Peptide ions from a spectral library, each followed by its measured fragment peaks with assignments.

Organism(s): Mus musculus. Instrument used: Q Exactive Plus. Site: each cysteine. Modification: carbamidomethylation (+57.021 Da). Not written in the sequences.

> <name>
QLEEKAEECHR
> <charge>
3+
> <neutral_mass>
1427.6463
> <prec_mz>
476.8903
101.0709 / 13 (a1)
102.0550 / 37 (E immonium)
110.0711 / 20 (H immonium)
112.0869 / 10 (R-NH3 immonium)
115.0865 / 5
129.0656 / 12
129.1020 / 100
130.0861 / 10
136.0755 / 6
141.1017 / 6
143.1170 / 12
145.0968 / 8
147.1128 / 12
167.0553 / 5
171.1124 / 7
173.0918 / 8
175.1187 / 31 (y1)
195.1124 / 5
196.1437 / 15
197.1280 / 56
214.1534 / 14 (a2)
224.1388 / 10 (b2-H2O)
225.1231 / 12 (b2-NH3)
226.1544 / 5
236.6069 / 8 (y3++)
239.0934 / 12
240.1335 / 13
244.1654 / 5
292.1237 / 7 (y4-H2O++)
295.1026 / 6
312.1764 / 13 (y2)
329.1811 / 5 (EKA internal)
332.1761 / 5
341.1804 / 5 (b6-H2O++)
353.1804 / 6 (b3-H2O)
356.6454 / 6 (y5-H2O++)
390.5031 / 8
400.2640 / 9
401.1689 / 16 (y6++)
440.2112 / 5
451.7394 / 15
451.9886 / 10
456.2356 / 10
464.8804 / 7
465.2137 / 35 (y7++)
465.5388 / 5
468.2527 / 5
470.8842 / 77 (p-H2O+++)
471.2177 / 83 (p-H2O+++ isotope)
472.2007 / 17
482.2233 / 6 (b4-H2O)
499.2494 / 5
520.7313 / 11 (y8-H2O++)
528.2877 / 6
529.7354 / 13 (y8++)
576.2507 / 9
576.7451 / 5
585.2526 / 28 (y9-H2O++)
594.2582 / 15 (y9++)
601.2479 / 19 (y4)
651.3049 / 5
701.3555 / 6
730.2897 / 24 (y5)
801.3299 / 23 (y6)
ID confidence: 99%

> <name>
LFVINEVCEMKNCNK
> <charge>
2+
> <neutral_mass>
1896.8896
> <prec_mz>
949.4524
136.0755 / 10
147.1124 / 9 (y1)
171.1124 / 4
175.1185 / 11
178.0527 / 13
187.1437 / 4
210.0245 / 100
212.0202 / 17
215.1386 / 5
228.1339 / 6
233.1637 / 10 (a2)
237.1212 / 8
240.1345 / 4
260.1966 / 6
261.1583 / 27 (b2)
307.1430 / 4
340.1858 / 8
347.2271 / 7
360.2263 / 16 (b3)
399.1843 / 7
443.1707 / 6
476.2719 / 6
535.2312 / 6 (y4)
608.3523 / 7
672.3127 / 5
686.4043 / 10
687.4112 / 19
690.3199 / 4
713.3007 / 7 (y11++)
769.8440 / 6 (y12++)
785.3928 / 5
819.3800 / 5 (b13++)
834.4762 / 17
869.9803 / 23
877.5453 / 6
917.4197 / 4
924.4316 / 6
925.4654 / 5
931.4923 / 5
932.4683 / 4
935.5182 / 6
939.9609 / 4
940.4375 / 7 (p-H2O++)
940.9499 / 10 (p-NH3++)
941.4395 / 8 (p-NH3++ isotope)
998.5245 / 10
1012.5143 / 5
1083.4320 / 9 (y8)
1126.4882 / 6
1128.5343 / 5
1130.5874 / 6
1133.6082 / 10
1182.5051 / 8 (y9)
1197.5928 / 4
1202.4990 / 8
1296.6581 / 6
1311.5508 / 5 (y10)
1312.5504 / 6 (y10 isotope)
1364.6700 / 6
1365.6693 / 7
1408.5729 / 7 (y11-NH3)
1425.5951 / 15 (y11)
1435.7856 / 6
1538.6879 / 6 (y12)
ID confidence: 99%